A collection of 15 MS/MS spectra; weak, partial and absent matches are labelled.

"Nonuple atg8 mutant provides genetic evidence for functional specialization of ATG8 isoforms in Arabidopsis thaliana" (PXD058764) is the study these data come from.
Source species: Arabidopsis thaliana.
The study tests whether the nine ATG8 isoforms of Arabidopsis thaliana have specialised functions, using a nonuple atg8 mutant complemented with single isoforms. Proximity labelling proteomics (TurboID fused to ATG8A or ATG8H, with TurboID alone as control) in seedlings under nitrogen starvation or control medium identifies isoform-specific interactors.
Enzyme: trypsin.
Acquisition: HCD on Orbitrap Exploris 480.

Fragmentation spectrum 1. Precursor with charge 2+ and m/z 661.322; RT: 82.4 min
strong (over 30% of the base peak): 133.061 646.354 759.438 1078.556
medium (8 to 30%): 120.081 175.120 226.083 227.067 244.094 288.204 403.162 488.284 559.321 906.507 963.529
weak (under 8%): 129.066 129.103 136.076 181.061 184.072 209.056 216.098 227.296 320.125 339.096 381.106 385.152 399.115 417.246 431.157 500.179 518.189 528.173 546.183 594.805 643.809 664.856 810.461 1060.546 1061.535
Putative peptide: no confident match
Neutral mass: 1320.629 Da

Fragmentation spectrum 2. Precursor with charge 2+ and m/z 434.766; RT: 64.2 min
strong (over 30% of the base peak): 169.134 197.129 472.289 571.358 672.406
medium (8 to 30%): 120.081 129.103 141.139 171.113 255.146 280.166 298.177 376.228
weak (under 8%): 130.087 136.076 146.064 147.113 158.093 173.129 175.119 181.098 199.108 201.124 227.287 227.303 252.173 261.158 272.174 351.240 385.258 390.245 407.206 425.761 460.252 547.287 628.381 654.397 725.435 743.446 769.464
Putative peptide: none found
Neutral mass: 867.517 Da

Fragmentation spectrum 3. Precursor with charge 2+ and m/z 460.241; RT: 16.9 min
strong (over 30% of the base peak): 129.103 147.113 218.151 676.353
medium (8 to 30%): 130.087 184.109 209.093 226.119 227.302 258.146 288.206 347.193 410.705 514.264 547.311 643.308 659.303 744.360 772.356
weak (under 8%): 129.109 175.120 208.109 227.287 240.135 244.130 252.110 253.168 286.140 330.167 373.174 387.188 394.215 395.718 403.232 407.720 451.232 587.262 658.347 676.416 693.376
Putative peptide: DKETVEAK
Match confidence: probable
Cleavages seen: 5 of 7 | Neutral mass: 918.467 Da
Fragment matches: {"y(1)-H2O": 129.103, "y(1)": 147.113, "y(6)": 676.353, "y(2)": 218.151, "y(1)-NH3": 130.087, "y(5)": 547.311, "b(2)-H2O": 226.119, "int. KE": 258.146, "y(3)": 347.193, "y(6)-H2O": 658.347, "parent-H2O++": 451.232, "y(3)-NH3": 330.167, "b(2)": 244.130, "b(3)": 373.174, "b(7)++": 387.188, "int. KE-H2O": 240.135, "y(7)-NH3++": 394.215}

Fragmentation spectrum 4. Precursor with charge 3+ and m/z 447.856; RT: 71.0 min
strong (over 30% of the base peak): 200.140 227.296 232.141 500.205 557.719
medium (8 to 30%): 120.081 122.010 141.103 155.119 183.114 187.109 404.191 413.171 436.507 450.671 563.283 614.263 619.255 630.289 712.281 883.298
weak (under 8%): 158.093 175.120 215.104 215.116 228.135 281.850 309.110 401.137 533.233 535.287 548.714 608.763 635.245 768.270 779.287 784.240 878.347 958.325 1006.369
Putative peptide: unknown
Neutral mass: 1340.546 Da

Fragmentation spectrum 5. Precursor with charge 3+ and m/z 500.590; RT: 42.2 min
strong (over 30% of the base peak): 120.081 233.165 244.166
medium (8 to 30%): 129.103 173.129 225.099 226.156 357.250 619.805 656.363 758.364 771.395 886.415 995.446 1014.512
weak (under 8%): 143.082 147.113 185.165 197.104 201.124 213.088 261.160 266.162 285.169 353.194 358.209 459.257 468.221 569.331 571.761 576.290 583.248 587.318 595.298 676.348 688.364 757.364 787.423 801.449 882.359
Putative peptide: unidentified
Neutral mass: 1498.748 Da

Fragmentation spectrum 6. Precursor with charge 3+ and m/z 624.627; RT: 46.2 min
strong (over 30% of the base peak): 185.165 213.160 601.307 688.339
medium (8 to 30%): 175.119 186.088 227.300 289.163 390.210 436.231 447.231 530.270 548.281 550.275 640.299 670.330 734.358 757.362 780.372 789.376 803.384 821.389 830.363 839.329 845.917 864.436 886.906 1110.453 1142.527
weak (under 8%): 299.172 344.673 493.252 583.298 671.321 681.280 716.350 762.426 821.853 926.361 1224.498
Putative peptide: not identified
Neutral mass: 1870.859 Da

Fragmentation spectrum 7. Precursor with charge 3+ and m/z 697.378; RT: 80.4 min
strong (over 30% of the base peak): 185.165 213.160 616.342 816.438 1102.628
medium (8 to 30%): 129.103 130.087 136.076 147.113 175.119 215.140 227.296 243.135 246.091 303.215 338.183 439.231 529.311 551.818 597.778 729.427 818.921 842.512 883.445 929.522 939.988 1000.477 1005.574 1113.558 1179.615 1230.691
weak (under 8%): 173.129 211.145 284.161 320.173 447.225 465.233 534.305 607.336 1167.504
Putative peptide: none found
Neutral mass: 2089.112 Da

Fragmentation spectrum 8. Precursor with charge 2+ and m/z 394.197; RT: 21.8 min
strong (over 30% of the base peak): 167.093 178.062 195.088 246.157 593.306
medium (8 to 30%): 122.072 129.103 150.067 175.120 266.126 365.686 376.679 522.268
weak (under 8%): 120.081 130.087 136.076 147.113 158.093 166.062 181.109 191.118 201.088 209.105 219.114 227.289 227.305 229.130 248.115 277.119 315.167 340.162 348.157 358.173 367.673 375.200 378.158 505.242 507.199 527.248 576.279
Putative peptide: none found
Neutral mass: 786.379 Da

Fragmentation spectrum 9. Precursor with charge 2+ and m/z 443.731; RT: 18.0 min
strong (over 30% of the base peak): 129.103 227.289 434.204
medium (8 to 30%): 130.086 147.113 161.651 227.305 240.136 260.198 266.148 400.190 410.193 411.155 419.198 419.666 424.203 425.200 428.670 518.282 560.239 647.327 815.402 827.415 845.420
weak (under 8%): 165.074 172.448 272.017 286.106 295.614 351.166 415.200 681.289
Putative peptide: no reliable match
Neutral mass: 885.447 Da

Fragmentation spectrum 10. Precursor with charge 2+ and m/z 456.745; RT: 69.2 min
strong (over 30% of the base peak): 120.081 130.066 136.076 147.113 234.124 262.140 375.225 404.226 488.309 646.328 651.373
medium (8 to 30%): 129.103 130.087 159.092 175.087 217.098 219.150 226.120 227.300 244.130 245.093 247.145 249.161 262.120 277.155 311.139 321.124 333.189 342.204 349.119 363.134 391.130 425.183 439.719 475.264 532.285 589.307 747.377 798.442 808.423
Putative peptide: NFYLIDK
Match confidence: probable
Cleavages seen: 6 of 6 | Neutral mass: 911.475 Da
Fragment matches: {"imm. F": 120.081, "a(2)": 234.124, "y(2)": 262.140, "y(5)": 651.373, "y(4)": 488.309, "y(3)": 375.225, "y(1)": 147.113, "imm. Y": 136.076, "int. YL": 277.155, "y(1)-H2O": 129.103, "int. YL-CO": 249.161, "y(1)-NH3": 130.087, "b(2)-NH3": 245.093, "y(6)": 798.442, "int. FY": 311.139, "b(2)": 262.120, "y(2)-H2O": 244.130, "b(3)": 425.183, "int. LID": 342.204}

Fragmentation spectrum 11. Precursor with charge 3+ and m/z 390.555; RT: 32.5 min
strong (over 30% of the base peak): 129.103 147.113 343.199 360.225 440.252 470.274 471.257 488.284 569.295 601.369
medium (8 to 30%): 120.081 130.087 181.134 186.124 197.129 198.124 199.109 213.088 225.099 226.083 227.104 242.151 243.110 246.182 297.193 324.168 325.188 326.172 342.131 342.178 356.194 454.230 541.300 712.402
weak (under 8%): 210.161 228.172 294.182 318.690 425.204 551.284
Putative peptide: no peptide assigned
Neutral mass: 1168.643 Da

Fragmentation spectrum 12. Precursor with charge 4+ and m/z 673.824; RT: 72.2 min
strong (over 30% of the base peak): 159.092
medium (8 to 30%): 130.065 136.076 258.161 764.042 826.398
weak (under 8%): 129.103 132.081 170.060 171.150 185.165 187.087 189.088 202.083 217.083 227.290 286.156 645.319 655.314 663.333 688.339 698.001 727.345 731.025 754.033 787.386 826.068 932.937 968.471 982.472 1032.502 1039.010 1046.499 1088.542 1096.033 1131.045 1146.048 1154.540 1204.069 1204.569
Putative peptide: unknown
Neutral mass: 2691.267 Da

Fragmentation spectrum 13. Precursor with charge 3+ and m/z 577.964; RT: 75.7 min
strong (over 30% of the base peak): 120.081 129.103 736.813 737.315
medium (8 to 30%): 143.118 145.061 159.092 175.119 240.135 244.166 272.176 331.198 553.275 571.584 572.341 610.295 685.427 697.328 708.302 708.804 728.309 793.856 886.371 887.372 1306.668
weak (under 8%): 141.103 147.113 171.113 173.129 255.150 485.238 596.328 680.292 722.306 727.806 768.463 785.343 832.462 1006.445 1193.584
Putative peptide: no peptide assigned
Neutral mass: 1730.870 Da

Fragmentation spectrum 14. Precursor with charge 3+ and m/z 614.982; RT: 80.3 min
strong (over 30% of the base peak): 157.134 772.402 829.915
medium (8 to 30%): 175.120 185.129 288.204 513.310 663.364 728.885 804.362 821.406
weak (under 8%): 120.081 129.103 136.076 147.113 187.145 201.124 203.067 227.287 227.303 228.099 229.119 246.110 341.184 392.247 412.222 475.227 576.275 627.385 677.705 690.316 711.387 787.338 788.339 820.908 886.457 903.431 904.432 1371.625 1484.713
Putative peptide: unassigned
Neutral mass: 1841.924 Da

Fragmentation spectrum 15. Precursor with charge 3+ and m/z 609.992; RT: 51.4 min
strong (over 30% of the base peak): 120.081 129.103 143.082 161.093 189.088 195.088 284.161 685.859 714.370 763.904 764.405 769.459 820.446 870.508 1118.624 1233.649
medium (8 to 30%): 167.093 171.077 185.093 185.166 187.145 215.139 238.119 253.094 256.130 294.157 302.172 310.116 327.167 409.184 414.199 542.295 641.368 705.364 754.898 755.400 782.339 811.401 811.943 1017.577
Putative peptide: not identified
Neutral mass: 1826.954 Da